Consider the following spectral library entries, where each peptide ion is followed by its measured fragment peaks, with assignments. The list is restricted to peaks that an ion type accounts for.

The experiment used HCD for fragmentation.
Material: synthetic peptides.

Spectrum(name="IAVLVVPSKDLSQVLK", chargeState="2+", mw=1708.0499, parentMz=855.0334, mzs=[129.102, 130.087, 147.113, 157.134, 185.129, 185.165, 213.160, 242.187, 260.197, 284.197, 312.228, 313.187, 359.266, 369.288, 383.265, 397.281, 468.355, 487.325, 496.350, 541.298, 557.828, 567.420, 574.359, 595.419, 607.363, 611.878, 656.897, 657.398, 666.896, 675.902, 687.439, 713.439, 725.436, 725.943, 762.973, 798.495, 802.472, 846.023, 930.567, 1017.595, 1022.631, 1096.639, 1114.648, 1195.709, 1196.706, 1213.717, 1222.745, 1312.786, 1350.793, 1425.869, 1449.872, 1450.877], intensities=[4, 2, 6, 3, 18, 4, 9, 1, 10, 51, 10, 2, 3, 11, 38, 45, 10, 2, 51, 2, 13, 3, 4, 14, 9, 1, 3, 4, 2, 2, 7, 12, 1, 1, 8, 3, 3, 1, 2, 4, 2, 3, 100, 1, 1, 34, 1, 17, 2, 5, 2, 2], ann=["y1-18", "y1-17", "y1", "a2", "b2", "internal VL-28", "internal VL", "y2-18", "y2", "b3", "internal VLV", "internal PSK", "y3", "a4", "internal AVLV", "b4", "a5", "y4", "b5", "internal PSKDL", "y10^2", "a6", "y5", "b6", "y11^2", "b12^2", "y12^2", "y12^2 13C", "b13-18^2", "b13^2", "y6", "y13^2", "b14^2", "b14^2 13C", "y14^2", "y15^2", "y7", "precursor-18^2", "y8", "y9", "b10", "y10-18", "y10", "y11-18", "y11-18 13C", "y11", "b12", "y12", "b13", "y13", "b14", "b14 13C"])
Certainty: near certain

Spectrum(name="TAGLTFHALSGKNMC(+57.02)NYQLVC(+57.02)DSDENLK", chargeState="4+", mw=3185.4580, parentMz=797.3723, mzs=[133.042, 136.075, 145.098, 147.111, 173.092, 230.112, 276.065, 343.196, 374.239, 456.750, 481.697, 490.702, 503.282, 540.237, 596.785, 618.310, 622.959, 623.294, 651.796, 665.646, 703.341, 705.342, 736.364, 742.345, 786.377, 792.868, 793.125, 795.386, 820.371, 852.408, 925.435, 933.938, 962.400, 963.380, 980.400, 989.464, 997.968, 1005.476, 1045.999, 1054.508, 1061.467, 1079.469, 1095.529, 1104.040, 1192.555, 1320.604, 1321.603], intensities=[4, 4, 10, 5, 13, 3, 3, 4, 3, 3, 4, 29, 4, 17, 9, 6, 11, 18, 3, 41, 29, 14, 10, 3, 5, 5, 8, 4, 30, 15, 4, 14, 6, 6, 100, 8, 65, 13, 10, 63, 3, 38, 5, 25, 15, 3, 3], ann=["immonium C(cam)", "immonium Y", "a2", "y1", "b2", "b3", "internal C(+57.02)D", "b4", "y3", "b9^2", "y8-18^2", "y8^2", "y4", "y9^2", "y10^2", "y5", "b17^3", "b17^3 13C", "y11-18^2", "b18^3", "b19^3", "y6", "b20^3", "y12^2", "b15-18^2", "precursor-18^4", "precursor-17^4", "b15^2", "y7", "b16^2", "b17-17^2", "b17^2", "y8-18", "y8-17", "y8", "b18-17^2", "b18^2", "y26^3", "b19-17^2", "b19^2", "y9-18", "y9", "b20-17^2", "b20^2", "y10", "y11", "y11 13C"])
Certainty: near certain

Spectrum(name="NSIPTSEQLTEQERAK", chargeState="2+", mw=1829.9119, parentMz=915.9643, mzs=[102.055, 129.102, 130.086, 147.112, 171.112, 174.088, 181.097, 184.072, 189.086, 199.107, 202.082, 217.080, 268.129, 286.140, 287.172, 297.156, 298.141, 315.167, 374.251, 415.183, 503.292, 543.244, 631.351, 651.329, 656.327, 659.839, 710.353, 743.371, 749.881, 758.885, 760.407, 815.428, 844.424, 861.445, 957.488, 974.527, 1084.562, 1085.560, 1102.594, 1213.616, 1231.624, 1300.641, 1301.639, 1318.663, 1419.709, 1498.755, 1499.733, 1516.761], intensities=[3, 7, 3, 5, 5, 11, 2, 12, 2, 6, 32, 2, 4, 2, 2, 23, 3, 28, 6, 5, 4, 5, 9, 2, 2, 7, 7, 2, 7, 52, 8, 5, 3, 22, 2, 17, 2, 6, 13, 2, 8, 2, 4, 15, 10, 7, 9, 100], ann=["immonium E", "y1-18", "y1-17", "y1", "internal PT-28", "a2", "internal PT-18", "b2-18", "internal TS", "internal PT", "b2", "internal SE", "internal PTS-18", "internal PTS", "a3", "b3-18", "b3-17", "b3", "y3", "internal PTSE", "y4", "internal PTSEQ", "y5", "y11-17^2", "internal PTSEQL", "y11^2", "y12^2", "y6-17", "y13-18^2", "y13^2", "y6", "y14^2", "y7-17", "y7", "y8-17", "y8", "y9-18", "y9-17", "y9", "y10-18", "y10", "y11-18", "y11-17", "y11", "y12", "y13-18", "y13-17", "y13"])
Certainty: near certain

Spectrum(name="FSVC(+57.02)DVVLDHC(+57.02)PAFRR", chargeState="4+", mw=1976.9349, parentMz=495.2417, mzs=[110.071, 120.081, 133.043, 159.113, 175.119, 187.108, 201.123, 207.113, 217.097, 229.117, 235.107, 253.093, 276.065, 298.097, 315.162, 347.138, 375.133, 403.706, 424.218, 463.726, 472.238, 474.204, 529.751, 548.929, 577.283, 586.293, 609.236, 626.820, 627.321, 629.354, 635.828, 646.383, 676.360, 676.851, 685.368, 733.869, 734.363, 734.867, 742.875, 806.405, 813.885, 814.382, 822.890, 943.466], intensities=[8, 100, 11, 35, 22, 13, 12, 23, 4, 4, 10, 4, 19, 5, 4, 6, 22, 6, 4, 6, 98, 4, 27, 5, 7, 48, 4, 4, 6, 7, 40, 9, 5, 5, 37, 4, 4, 5, 38, 4, 5, 10, 48, 4], ann=["immonium H", "immonium F", "immonium C(cam)", "internal SV-28", "y1", "internal SV", "internal LD-28", "a2", "b2-18", "internal LD", "b2", "internal DH", "internal C(+57.02)D", "internal HC(+57.02)", "y7^3", "internal SVC(+57.02)", "internal VC(+57.02)D", "y6^2", "y10^3", "y7-17^2", "y7^2", "internal VC(+57.02)DV", "y8^2", "y13^3", "y9-18^2", "y9^2", "b5", "y10-18^2", "y10-17^2", "y5-17", "y10^2", "y5", "y11-18^2", "y11-17^2", "y11^2", "y12-18^2", "y12-17^2", "y12-17^2 13C", "y12^2", "y6", "y13-18^2", "y13-17^2", "y13^2", "y7"])
Certainty: near certain

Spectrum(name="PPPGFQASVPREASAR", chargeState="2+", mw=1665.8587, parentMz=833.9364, mzs=[155.082, 157.108, 167.118, 175.119, 195.112, 201.086, 246.154, 252.134, 399.204, 404.228, 430.207, 496.258, 533.271, 658.835, 688.356, 728.372, 736.884, 769.393, 776.406, 776.898, 785.411, 824.930, 825.427, 955.488, 1026.532, 1154.598, 1263.655, 1316.664, 1454.765, 1455.734, 1472.752], intensities=[2, 2, 7, 12, 6, 2, 2, 2, 2, 7, 2, 2, 2, 2, 4, 9, 36, 79, 8, 46, 100, 12, 31, 4, 4, 2, 3, 7, 2, 11, 10], ann=["internal PG", "y1-18", "a2", "y1", "b2", "internal EA", "y2", "internal PPG", "internal PPGF", "y4", "internal PGFQ", "b5", "y5", "b13-18^2", "y13^2", "y14-17^2", "y14^2", "y7-17", "y15-18^2", "y15-17^2", "y15^2", "precursor-18^2", "precursor-17^2", "y9-17", "y10-17", "y11-17", "b12", "b13-18", "y14-18", "y14-17", "y14"])
Certainty: near certain